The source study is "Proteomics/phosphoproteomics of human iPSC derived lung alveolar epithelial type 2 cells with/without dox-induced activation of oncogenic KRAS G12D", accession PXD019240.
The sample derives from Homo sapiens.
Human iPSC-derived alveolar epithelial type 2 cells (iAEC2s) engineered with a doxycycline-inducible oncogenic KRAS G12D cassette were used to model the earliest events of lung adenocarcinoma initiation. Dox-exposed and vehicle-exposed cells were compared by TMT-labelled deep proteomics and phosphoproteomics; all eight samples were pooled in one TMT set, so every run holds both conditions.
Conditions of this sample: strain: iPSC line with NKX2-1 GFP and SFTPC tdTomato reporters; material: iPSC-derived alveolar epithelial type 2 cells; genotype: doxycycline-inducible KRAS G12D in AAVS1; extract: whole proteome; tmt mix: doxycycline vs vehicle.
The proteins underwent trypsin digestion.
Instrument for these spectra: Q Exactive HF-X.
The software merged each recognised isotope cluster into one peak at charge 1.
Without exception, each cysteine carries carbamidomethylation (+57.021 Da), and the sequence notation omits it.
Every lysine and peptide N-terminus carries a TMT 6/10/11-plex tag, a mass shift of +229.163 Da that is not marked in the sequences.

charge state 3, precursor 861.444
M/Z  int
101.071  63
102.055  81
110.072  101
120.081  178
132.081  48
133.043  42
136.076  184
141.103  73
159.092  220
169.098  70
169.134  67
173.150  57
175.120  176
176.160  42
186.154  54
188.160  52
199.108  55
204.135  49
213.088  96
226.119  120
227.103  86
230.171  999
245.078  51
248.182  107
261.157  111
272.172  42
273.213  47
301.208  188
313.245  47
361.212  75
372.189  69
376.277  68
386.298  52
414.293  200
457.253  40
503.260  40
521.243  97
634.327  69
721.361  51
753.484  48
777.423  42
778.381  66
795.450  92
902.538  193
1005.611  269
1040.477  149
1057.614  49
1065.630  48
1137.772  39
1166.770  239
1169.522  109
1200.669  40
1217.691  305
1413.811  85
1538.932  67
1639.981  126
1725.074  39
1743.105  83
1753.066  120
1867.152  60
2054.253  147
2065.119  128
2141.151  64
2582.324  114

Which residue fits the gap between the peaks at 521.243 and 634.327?
The two peaks differ by 113.084; this matches leucine or isoleucine (L/I), residue mass 113.084.

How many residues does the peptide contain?
It contains 18 residues.

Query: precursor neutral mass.
2581.310 Da [(m/z − 1.00728) × 3].

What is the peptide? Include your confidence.
MCISGFDEPVPDLCSLKR
Reliability: very high
Not ruled out: none in contention

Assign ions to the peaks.
y1 at 175.120 | y6 at 1005.611 | y8 at 1217.691 | y10 at 1413.811 | b1 at 361.212 | b2 at 521.243 | b3 at 634.327 | b4 at 721.361 | b5 at 778.381 | b7 at 1040.477 | b8 at 1169.522 | y8-17 at 1200.669 | p at 2582.324 | immonium E at 102.055 | immonium F at 120.081 | immonium C(cam) at 133.043 | cleaved tag at 230.171

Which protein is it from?
tRNA-splicing endonuclease subunit Sen54 (TSEN54, Q7Z6J9), residues 473 to 490.

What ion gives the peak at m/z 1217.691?
The annotation at m/z 1217.691 is y8, which stands for the last 8 residues (PDLCSLKR), charge 1+.

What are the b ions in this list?
b1, b2, b3, b4, b5, b7 and b8.